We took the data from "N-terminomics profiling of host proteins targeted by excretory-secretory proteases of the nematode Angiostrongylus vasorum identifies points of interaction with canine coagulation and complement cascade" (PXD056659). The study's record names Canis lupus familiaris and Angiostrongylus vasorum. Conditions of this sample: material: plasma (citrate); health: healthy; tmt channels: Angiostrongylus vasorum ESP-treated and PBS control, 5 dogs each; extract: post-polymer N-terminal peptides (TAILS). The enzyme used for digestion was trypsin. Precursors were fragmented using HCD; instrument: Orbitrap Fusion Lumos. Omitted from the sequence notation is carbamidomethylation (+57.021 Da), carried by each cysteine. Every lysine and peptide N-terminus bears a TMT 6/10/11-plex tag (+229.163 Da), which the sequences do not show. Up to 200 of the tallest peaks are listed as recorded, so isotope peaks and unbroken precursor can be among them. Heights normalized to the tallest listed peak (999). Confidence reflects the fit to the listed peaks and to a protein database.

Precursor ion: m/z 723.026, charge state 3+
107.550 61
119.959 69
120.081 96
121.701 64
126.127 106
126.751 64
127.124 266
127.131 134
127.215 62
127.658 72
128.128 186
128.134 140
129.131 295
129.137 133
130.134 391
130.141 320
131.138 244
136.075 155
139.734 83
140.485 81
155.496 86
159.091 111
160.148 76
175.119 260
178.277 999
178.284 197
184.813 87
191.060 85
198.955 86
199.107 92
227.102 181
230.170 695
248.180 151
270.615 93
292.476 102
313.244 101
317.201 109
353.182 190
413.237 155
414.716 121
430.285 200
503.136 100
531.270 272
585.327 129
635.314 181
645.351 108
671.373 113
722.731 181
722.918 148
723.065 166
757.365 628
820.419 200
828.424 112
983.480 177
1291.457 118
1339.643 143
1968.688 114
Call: SIHCTPEGWIPEVPCR
ID confidence: highly likely, 85%
Could also be: anything else, less likely, 15%
Mods: only the fixed ones | Formula: C92[13C]4H148N25[15N]O27S2 | Cleavages seen: 6 of 15 | Protein match: Complement factor H (CFH, A0A8C0S2A6) | Measured neutral mass: 2166.056 Da | Termini: one end was not made by the enzyme | Order not fixed by the main ion series: H3-T5, P6-I10, P11-E12, V13-C15
Ions assigned: 126.127 reporter | 127.124 reporter | 127.131 reporter | 128.128 reporter | 128.134 reporter | 129.131 reporter | 129.137 reporter | 130.134 reporter | 130.141 reporter | 131.138 reporter | 159.091 W immonium | 175.119 y1 | 230.170 intact tag | 317.201 b1 | 414.716 b5^2 | 430.285 b2 | 531.270 y4 | 757.365 y6 | 828.424 b5 | 1339.643 y11